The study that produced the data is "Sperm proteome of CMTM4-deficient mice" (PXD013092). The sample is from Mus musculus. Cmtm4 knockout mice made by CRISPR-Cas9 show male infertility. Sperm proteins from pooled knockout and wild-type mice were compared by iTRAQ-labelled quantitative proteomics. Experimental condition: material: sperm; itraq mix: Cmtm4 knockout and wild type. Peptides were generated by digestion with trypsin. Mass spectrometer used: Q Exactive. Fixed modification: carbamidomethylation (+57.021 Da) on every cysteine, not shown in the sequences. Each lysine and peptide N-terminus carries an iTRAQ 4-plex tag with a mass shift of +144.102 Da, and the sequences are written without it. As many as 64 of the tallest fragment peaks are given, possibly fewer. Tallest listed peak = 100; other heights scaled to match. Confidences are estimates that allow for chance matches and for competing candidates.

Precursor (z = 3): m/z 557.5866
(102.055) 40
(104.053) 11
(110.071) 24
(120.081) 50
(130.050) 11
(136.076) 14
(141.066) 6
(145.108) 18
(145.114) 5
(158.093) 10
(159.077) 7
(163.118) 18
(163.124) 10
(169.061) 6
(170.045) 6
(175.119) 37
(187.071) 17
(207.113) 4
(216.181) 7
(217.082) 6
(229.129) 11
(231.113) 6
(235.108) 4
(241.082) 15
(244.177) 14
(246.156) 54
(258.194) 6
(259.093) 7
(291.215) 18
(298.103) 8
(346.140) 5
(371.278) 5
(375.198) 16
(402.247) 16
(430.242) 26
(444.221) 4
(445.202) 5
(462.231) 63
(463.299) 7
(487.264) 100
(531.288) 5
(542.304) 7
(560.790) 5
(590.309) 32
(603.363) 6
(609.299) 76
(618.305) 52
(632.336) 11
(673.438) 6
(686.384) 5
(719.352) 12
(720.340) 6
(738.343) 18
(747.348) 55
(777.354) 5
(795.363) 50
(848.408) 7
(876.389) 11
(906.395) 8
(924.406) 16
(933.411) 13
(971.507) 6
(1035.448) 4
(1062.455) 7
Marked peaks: [(175.119, "y1 +R"), (246.156, "y2 +A"), (375.198, "y3 +E"), (462.231, "y4 +S"), (609.299, "y5 +F"), (738.343, "y6 +E"), (795.363, "y7 +G"), (924.406, "y8 +E"), (244.177, "b1 +V"), (430.242, "b3 +GE"), (487.264, "b4 +G"), (618.305, "b5 +M"), (747.348, "b6 +E"), (876.389, "b7 +E"), (933.411, "b8 +G"), (1062.455, "b9 +E"), (158.093, "y1-NH3"), (229.129, "y2-NH3"), (444.221, "y4-H2O"), (445.202, "y4-NH3"), (777.354, "y7-H2O"), (906.395, "y8-H2O"), (216.181, "a1"), (402.247, "a3"), (590.309, "a5"), (719.352, "a6"), (159.077, "internal-GE-CO"), (169.061, "internal-GE-H2O"), (187.071, "internal-GE"), (207.113, "internal-FS-CO"), (217.082, "internal-SE"), (235.108, "internal-FS"), (241.082, "internal-EE-H2O"), (259.093, "internal-EE"), (102.055, "imm(E)"), (104.053, "imm(M)"), (120.081, "imm(F)"), (145.108, "whole tag")]
Leading candidate: VGEGMEEGEFSEAR - 0.99
Modified residues: only the fixed ones; Calculated mass: 1669.7376 Da; Precursor mass error: +0.3 ppm; Explained intensity: 81%; Order not shown by the fragments: G2-E3